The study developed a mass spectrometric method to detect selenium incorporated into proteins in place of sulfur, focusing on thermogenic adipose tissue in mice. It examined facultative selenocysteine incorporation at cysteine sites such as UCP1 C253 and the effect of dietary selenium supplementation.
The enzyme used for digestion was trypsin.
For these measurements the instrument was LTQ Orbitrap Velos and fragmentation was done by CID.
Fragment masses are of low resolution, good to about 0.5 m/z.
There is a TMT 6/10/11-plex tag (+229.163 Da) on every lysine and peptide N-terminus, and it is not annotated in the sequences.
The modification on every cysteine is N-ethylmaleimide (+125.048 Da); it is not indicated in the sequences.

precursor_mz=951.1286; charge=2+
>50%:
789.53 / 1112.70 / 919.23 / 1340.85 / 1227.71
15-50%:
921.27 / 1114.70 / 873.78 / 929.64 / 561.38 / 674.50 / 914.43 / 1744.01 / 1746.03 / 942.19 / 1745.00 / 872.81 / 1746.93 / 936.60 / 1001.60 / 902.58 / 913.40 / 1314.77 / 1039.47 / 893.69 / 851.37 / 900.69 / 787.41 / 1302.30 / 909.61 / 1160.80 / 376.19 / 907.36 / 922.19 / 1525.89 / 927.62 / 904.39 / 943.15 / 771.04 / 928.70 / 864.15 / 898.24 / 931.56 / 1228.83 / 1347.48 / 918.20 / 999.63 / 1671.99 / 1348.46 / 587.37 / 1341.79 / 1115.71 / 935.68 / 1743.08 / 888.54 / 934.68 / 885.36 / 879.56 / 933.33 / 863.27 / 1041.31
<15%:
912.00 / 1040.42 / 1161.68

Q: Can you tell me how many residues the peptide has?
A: Number of residues: 11.

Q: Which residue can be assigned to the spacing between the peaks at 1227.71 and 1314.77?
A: That is a gap of 87.06, so it matches serine (S) (residue mass 87.03).

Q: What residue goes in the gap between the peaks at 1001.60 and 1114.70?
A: The gap is 113.10, which matches leucine or isoleucine (L/I), residue mass 113.08.

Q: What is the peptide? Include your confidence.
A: KSDIVLLLGQK (prob. 0.99)

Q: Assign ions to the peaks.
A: y1 (376.19), y3 (561.38), y5 (787.41), y6 (900.69), y7 (999.63), y8 (1112.70), y9 (1227.71), y10 (1314.77), b1 (587.37), b3 (789.53), b4 (902.58), b5 (1001.60), b6 (1114.70), b8 (1340.85), b10 (1525.89), y4 or b2 (674.50), parent-H2O^2 (942.19), b6 13C (1115.71), y9 13C (1228.83), b8 13C (1341.79)

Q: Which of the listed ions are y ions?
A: y1, y3, y5, y6, y7, y8, y9 and y10.

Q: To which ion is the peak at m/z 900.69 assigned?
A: The peak at m/z 900.69 is assigned to y6, which represents the last 6 residues (LLLGQK), charge 1+.

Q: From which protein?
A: Tyrosine-protein kinase Fer (Fer, P70451), residues 347 to 357.